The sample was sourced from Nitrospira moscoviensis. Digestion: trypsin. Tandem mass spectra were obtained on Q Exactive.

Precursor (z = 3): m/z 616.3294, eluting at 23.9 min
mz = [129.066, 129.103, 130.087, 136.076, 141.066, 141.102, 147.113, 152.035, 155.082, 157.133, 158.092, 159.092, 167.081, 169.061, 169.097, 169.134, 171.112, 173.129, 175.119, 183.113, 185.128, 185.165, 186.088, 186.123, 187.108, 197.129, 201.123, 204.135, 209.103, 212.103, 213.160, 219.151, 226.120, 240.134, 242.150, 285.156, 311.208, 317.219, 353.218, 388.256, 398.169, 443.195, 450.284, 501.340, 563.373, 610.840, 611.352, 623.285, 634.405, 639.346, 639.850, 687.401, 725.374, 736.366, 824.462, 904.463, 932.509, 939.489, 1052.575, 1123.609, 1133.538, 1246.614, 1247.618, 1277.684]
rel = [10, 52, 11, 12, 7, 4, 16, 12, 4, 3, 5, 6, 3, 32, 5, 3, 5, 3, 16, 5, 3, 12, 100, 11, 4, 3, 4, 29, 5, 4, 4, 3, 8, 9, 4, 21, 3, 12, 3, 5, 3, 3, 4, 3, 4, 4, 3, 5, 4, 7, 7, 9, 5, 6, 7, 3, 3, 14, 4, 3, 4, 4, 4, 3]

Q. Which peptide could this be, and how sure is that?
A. GQVLGDGPAIDHGELALGK
Conf.: very strong

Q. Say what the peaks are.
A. 186.088 [b2] | 129.103 [y1-H2O] | 169.061 [b2-NH3] | 204.135 [y2] | 285.156 [b3] | 147.113 [y1] | 939.489 [y9] | 317.219 [y3] | 185.165 [int VL-CO] | 130.087 [y1-NH3] | 186.123 [y2-H2O] | 687.401 [y7] | 226.120 [int GPA] | 639.850 [y13^2 iso1] | 824.462 [y8] | 639.346 [y13^2] | 158.092 [a2] | 388.256 [y4] | 171.112 [int LG] | 725.374 [y15^2] | 169.097 [int PA] | 242.150 [int ALG] | 1052.575 [y10] | 213.160 [int VL] | 187.108 [y2-NH3] | 610.840 [y12^2] | 141.102 [int PA-CO] | 155.082 [int GP] | 157.133 [int AI-CO] | 185.128 [int AI] | 1277.684 [y13] | 501.340 [y5] | 1123.609 [y11]

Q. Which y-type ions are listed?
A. y1, y2, y3, y4, y5, y7, y8, y9, y10, y11, y12, y13 and y15.

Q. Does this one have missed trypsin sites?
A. Count: 0.

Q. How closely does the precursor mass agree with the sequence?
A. Theoretical m/z 616.3268; mass error +4.3 ppm.